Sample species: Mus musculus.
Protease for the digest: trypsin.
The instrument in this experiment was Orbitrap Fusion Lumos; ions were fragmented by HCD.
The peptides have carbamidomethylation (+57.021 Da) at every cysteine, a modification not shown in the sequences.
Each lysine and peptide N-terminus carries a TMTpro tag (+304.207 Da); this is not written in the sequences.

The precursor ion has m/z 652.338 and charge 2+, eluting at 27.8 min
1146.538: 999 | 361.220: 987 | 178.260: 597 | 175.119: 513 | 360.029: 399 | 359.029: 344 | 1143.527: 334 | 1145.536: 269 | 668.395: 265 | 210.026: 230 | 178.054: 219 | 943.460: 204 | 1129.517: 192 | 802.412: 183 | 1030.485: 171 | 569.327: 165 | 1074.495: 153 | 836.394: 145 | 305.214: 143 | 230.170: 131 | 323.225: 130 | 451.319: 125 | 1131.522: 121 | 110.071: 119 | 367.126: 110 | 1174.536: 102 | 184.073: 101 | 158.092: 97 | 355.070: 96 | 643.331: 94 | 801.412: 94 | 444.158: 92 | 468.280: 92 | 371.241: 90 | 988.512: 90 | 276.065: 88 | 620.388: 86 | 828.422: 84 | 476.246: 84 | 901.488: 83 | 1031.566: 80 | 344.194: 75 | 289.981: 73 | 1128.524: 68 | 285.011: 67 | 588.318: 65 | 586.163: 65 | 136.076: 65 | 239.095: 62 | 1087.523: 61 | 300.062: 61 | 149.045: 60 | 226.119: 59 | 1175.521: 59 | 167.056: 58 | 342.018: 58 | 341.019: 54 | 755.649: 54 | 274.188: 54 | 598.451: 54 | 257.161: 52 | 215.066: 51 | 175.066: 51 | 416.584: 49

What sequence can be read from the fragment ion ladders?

A precursor at m/z 652.338 with charge 2+ means a neutral mass of 1302.661 Da.

Take water plus a proton (19.018) as the start and read the y series from the C-terminus:
y1 175.119: +156.101 = R
y2 274.188: +99.069 = V
y3 361.220: +87.032 = S
y4 476.246: +115.026 = D
y(n) 836.394: +360.148 = a gap, left open
Between the last y ion and the whole peptide (MH+): 467.27 = Y with the terminal +304.21

b series, reading in from the N-terminus, initial value a proton (1.007):
b1 468.280: +467.273 = Y with the terminal +304.21
b2 569.327: +101.047 = T
b3 668.395: +99.068 = V
b4 828.422: +160.027 = C(+57.02)
b5 943.460: +115.038 = D
b6 1030.485: +87.025 = S
Taking water and the last b ion from MH+ leaves 255.17 = possibly R + V

The assignment is YTVCDSVR, and calculation gives its mass as 1302.656 Da.

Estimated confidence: high, 99%
Marked peaks: 136.08 [imm. Y], 158.09 [y1-NH3], 175.12 [y1], 257.16 [y2-NH3], 274.19 [y2], 305.21 [cleaved tag], 344.19 [y3-NH3], 361.22 [y3], 468.28 [b1], 476.25 [y4], 569.33 [b2], 643.33 [prec-H2O++], 668.40 [b3], 828.42 [b4], 836.39 [y7], 943.46 [b5], 1030.49 [b6]